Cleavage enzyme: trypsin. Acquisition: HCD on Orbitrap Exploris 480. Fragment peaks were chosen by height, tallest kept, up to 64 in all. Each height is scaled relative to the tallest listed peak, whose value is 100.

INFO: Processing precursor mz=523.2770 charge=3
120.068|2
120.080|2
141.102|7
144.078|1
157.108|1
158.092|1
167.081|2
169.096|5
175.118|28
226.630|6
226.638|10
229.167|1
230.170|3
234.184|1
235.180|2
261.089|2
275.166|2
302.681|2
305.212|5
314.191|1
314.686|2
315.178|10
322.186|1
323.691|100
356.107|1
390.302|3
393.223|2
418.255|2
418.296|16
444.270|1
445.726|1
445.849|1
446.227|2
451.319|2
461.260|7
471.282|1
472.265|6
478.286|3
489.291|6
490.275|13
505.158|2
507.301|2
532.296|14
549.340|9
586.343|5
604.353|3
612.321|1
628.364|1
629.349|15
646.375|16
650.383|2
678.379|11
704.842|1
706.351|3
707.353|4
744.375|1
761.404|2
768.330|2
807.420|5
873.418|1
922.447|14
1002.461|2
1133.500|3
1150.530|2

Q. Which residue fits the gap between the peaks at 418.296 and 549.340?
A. A difference of 131.044 is observed; it matches methionine (M), residue mass 131.040.

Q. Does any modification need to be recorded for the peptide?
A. Yes. To be listed: a TMTpro tag on the N-terminus.

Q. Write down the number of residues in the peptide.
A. Residues: 10.

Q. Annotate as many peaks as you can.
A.
- y1, 175.118
- y3, 478.286
- y4^2+, 275.166
- y5, 646.375
- y5^2+, 323.691
- y6, 761.404
- y7^2+, 445.726
- y9, 1150.530
- b1, 418.296
- b2, 549.340
- b3, 678.379
- b4, 807.420
- b5, 922.447
- y1-18, 157.108
- y1-17, 158.092
- y2-17, 314.191
- y3-17, 461.260
- y4-17, 532.296
- y5-17, 629.349
- y5-17^2+, 315.178
- y6-17, 744.375
- y7-17, 873.418
- y8-17, 1002.461
- y9-17, 1133.500
- a1, 390.302
- a3, 650.383
- internal PA-28, 141.102
- internal PA, 169.096
- internal ME, 261.089
- internal PAFR, 472.265
- internal MEED, 505.158
- Imm-F, 120.080
- intact tag, 305.212

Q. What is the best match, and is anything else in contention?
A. (+304.21)-LMEEDPAFRR
P(correct): 99%

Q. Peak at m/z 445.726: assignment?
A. It is y7^2+ at m/z 445.726: the last 7 residues (EDPAFRR), charge 2+.

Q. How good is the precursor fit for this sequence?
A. The calculated m/z equals 523.2789; accordingly, the error equals -3.7 ppm.

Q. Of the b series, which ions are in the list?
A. b1, b2, b3, b4 and b5.